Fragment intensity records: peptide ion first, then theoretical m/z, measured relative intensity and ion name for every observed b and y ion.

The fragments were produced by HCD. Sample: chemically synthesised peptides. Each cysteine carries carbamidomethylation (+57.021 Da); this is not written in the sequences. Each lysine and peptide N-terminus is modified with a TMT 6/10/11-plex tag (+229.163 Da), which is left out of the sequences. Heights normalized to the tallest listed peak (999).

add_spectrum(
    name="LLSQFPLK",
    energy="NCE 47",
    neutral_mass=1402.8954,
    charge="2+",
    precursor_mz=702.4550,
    ions=[(343.254,999,"b1"),(376.276,659,"y1"),(456.338,370,"b2"),(489.360,110,"y2"),(543.370,300,"b3"),(586.413,529,"y3"),(671.429,270,"b4"),(733.481,100,"y4"),(818.497,70,"b5"),(861.540,10,"y5"),(948.572,20,"y6"),(1061.656,10,"y7")]
)

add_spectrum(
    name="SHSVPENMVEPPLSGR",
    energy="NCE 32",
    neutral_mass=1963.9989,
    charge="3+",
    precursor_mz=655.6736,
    ions=[(175.119,60,"y1"),(227.634,20,"b2 2+"),(232.140,10,"y2"),(265.158,50,"y5 2+"),(271.150,60,"b3 2+"),(313.685,240,"y6 2+"),(317.202,20,"b1"),(319.172,30,"y3"),(320.684,60,"b4 2+"),(369.211,20,"b5 2+"),(432.257,20,"y4"),(433.732,80,"b6 2+"),(454.261,60,"b2"),(490.754,539,"b7 2+"),(529.309,140,"y5"),(541.293,240,"b3"),(556.274,340,"b8 2+"),(605.808,40,"b9 2+"),(626.362,999,"y6"),(640.362,869,"b4"),(663.330,70,"y12 2+"),(670.329,20,"b10 2+"),(755.405,410,"y7"),(854.473,290,"y8"),(866.457,60,"b6"),(867.440,20,"b14 2+"),(980.500,60,"b7"),(985.514,90,"y9"),(1099.556,100,"y10"),(1111.540,50,"b8"),(1210.609,30,"b9"),(1228.599,30,"y11"),(1325.652,50,"y12"),(1339.651,40,"b10")]
)

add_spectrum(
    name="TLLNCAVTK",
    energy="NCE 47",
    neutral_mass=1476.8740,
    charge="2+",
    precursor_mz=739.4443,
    ions=[(331.218,999,"b1"),(376.276,300,"y1"),(444.302,599,"b2"),(477.323,310,"y2"),(557.386,240,"b3"),(576.392,110,"y3"),(647.429,70,"y4"),(671.429,210,"b4"),(807.460,30,"y5"),(831.460,130,"b5"),(902.497,60,"b6"),(921.503,30,"y6"),(1001.565,20,"b7"),(1034.587,10,"y7")]
)

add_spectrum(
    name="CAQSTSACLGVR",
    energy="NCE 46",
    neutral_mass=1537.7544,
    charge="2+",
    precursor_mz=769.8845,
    ions=[(175.119,899,"y1"),(274.187,60,"y2"),(331.209,190,"y3"),(390.201,999,"b1"),(444.293,230,"y4"),(461.238,539,"b2"),(589.297,729,"b3"),(604.324,100,"y5"),(675.361,150,"y6"),(676.329,390,"b4"),(762.393,160,"y7"),(777.376,270,"b5"),(863.440,100,"y8"),(864.408,340,"b6"),(935.445,240,"b7"),(950.472,130,"y9"),(1078.531,70,"y10"),(1095.476,100,"b8"),(1149.568,120,"y11"),(1208.560,20,"b9"),(1265.582,20,"b10")]
)

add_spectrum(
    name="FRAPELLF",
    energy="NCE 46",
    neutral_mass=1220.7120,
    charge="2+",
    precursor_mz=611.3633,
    ions=[(166.086,220,"y1"),(279.170,40,"y2"),(351.218,220,"b4 2+"),(415.740,759,"b5 2+"),(472.282,70,"b6 2+"),(533.340,80,"b2"),(604.377,130,"b3"),(701.430,50,"b4"),(830.472,999,"b5"),(943.556,60,"b6")]
)

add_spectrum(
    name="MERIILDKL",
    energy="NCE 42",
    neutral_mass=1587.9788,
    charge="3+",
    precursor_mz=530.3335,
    ions=[(132.102,20,"y1"),(323.681,490,"b3 2+"),(359.239,10,"y4 2+"),(361.211,220,"b1"),(380.223,70,"b4 2+"),(436.765,90,"b5 2+"),(472.323,20,"y6 2+"),(489.360,819,"y2"),(490.253,240,"b2"),(493.307,220,"b6 2+"),(550.374,80,"y7 2+"),(550.820,999,"b7 2+"),(604.387,470,"y3"),(614.895,50,"y8 2+"),(646.354,30,"b3"),(759.438,20,"b4"),(830.555,140,"y5"),(872.523,40,"b5"),(943.639,40,"y6"),(985.607,10,"b6"),(1100.634,70,"b7")]
)

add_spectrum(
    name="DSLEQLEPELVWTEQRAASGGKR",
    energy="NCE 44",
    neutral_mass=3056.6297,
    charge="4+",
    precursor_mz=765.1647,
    ions=[(175.119,230,"y1"),(345.197,260,"b1"),(367.230,10,"y5 2+"),(387.233,30,"y9 3+"),(402.748,10,"y6 2+"),(432.229,519,"b2"),(438.267,40,"y7 2+"),(463.930,10,"y11 3+"),(516.317,30,"y8 2+"),(525.957,20,"y12 3+"),(532.377,10,"y2"),(545.313,839,"b3"),(558.979,20,"y13 3+"),(580.346,180,"y9 2+"),(589.398,10,"y3"),(596.674,40,"y14 3+"),(644.868,30,"y10 2+"),(672.039,110,"y16 3+"),(674.356,999,"b4"),(695.392,70,"y11 2+"),(733.452,30,"y5"),(788.431,150,"y12 2+"),(802.414,839,"b5"),(837.966,100,"y13 2+"),(875.526,80,"y7"),(894.508,120,"y14 2+"),(915.498,140,"b6"),(959.029,70,"y15 2+"),(1007.555,300,"y16 2+"),(1044.541,130,"b7"),(1072.077,30,"y17 2+"),(1128.619,20,"y18 2+"),(1270.636,10,"b9")]
)

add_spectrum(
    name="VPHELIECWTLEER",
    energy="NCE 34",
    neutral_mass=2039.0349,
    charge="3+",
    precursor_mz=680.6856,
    ions=[(175.119,60,"y1"),(282.179,320,"b3 2+"),(304.162,90,"y2"),(329.239,110,"b1"),(346.700,999,"b4 2+"),(403.242,569,"b5 2+"),(426.291,50,"b2"),(433.204,30,"y3"),(459.784,90,"b6 2+"),(524.305,100,"b7 2+"),(546.288,50,"y4"),(563.350,90,"b3"),(604.321,40,"b8 2+"),(647.336,100,"y5"),(692.393,60,"b4"),(805.477,30,"b5"),(833.415,80,"y6"),(918.561,10,"b6"),(993.446,100,"y7"),(1047.604,10,"b7"),(1122.488,130,"y8"),(1235.573,60,"y9"),(1348.657,20,"y10")]
)